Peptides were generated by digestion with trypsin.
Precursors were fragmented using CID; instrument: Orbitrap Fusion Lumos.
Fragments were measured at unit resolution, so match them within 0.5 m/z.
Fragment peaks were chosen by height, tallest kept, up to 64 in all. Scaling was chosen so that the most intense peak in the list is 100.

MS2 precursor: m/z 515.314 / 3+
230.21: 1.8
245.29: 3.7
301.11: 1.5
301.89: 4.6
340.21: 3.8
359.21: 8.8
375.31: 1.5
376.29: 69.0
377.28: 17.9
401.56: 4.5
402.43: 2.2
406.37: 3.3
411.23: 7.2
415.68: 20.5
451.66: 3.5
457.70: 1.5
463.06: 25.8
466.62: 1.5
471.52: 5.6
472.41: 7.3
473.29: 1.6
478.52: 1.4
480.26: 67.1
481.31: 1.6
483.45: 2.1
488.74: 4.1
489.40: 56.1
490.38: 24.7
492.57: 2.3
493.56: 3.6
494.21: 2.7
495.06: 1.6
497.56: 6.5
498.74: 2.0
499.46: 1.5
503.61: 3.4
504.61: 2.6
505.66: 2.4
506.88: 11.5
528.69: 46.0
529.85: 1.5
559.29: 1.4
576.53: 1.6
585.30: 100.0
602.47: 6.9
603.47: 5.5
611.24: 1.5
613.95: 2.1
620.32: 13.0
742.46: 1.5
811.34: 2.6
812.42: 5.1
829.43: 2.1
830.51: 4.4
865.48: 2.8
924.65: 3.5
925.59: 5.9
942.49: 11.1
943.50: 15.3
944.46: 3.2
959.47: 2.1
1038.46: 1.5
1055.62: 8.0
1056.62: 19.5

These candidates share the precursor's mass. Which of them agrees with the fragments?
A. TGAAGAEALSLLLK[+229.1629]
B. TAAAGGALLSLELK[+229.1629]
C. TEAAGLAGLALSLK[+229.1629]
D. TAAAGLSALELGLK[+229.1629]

Option: A; peptide: TGAAGAEALSLLLK[+229.1629]. b and y ions matched: 13 for A, 5 for B, 7 for C and 6 for D.

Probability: 0.99
Matched peaks: 245.29: y2²⁺; 301.89: y3²⁺; 340.21: b5-H2O; 359.21: y1-NH3; 376.29: y1; 377.28: y1+i; 411.23: b6-H2O; 415.68: b10²⁺; 463.06: b11-H2O²⁺; 489.40: y2; 490.38: y2+i; 528.69: b12²⁺; 585.30: b13²⁺; 602.47: y3; 829.43: b10; 942.49: b11; 1055.62: b12